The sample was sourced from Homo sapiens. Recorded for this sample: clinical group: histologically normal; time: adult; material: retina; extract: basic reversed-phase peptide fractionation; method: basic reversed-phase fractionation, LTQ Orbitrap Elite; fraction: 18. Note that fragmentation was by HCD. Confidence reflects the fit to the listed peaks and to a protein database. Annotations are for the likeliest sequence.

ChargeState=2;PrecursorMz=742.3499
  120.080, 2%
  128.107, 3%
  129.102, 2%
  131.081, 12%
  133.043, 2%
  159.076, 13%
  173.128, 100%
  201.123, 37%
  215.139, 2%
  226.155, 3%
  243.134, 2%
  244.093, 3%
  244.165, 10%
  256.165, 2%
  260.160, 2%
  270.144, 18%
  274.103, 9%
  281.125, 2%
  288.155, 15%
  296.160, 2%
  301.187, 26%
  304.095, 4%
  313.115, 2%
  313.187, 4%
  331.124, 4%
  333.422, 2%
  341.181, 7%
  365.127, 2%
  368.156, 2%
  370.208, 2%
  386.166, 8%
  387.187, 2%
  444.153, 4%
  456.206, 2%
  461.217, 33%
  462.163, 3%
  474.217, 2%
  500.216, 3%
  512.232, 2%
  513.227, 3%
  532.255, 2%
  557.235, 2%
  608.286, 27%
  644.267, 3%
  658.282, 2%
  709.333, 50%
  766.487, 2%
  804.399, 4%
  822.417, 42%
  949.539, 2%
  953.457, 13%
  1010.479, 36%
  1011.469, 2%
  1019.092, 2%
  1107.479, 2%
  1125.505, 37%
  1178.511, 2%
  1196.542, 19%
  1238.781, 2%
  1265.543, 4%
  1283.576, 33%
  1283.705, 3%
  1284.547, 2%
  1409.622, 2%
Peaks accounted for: 120.08 F immonium, 129.10 y1-H2O, 131.08 int(SA-CO), 133.04 C(cam) immonium, 159.08 int(SA), 173.13 a2, 201.12 b2, 215.14 int(LT), 226.16 y2-H2O, 244.09 int(ADG), 244.17 y2, 260.16 a3, 270.14 b3-H2O, 274.10 int(SAD), 288.16 b3, 301.19 y3, 304.10 int(DGM), 331.12 int(SADG), 341.18 b4-H2O, 365.13 int(FC[Carbamidomethyl]G), 387.19 int(LSAD), 456.21 b5-H2O, 461.22 y4, 474.22 b5, 513.23 b6-H2O, 608.29 y5, 644.27 b7-H2O, 709.33 y6, 804.40 y7-H2O, 822.42 y7, 953.46 y8, 1010.48 y9, 1125.51 y10, 1196.54 y11, 1283.58 y12
Ranking:
#1 SLSADGMLTFC[Carbamidomethyl]GPK, confident
PTMs: carbamidomethylation on C11 | Elemental formula: C63H102N16O21S2 | Monoisotopic mass: 1482.6847 Da | Mass error: +0.4 ppm | Protein match: Alpha-crystallin A chain (CRYAA, P02489) | Protein's organism: Homo sapiens | Order not fixed by the main ion series: S1-L2, P13-K14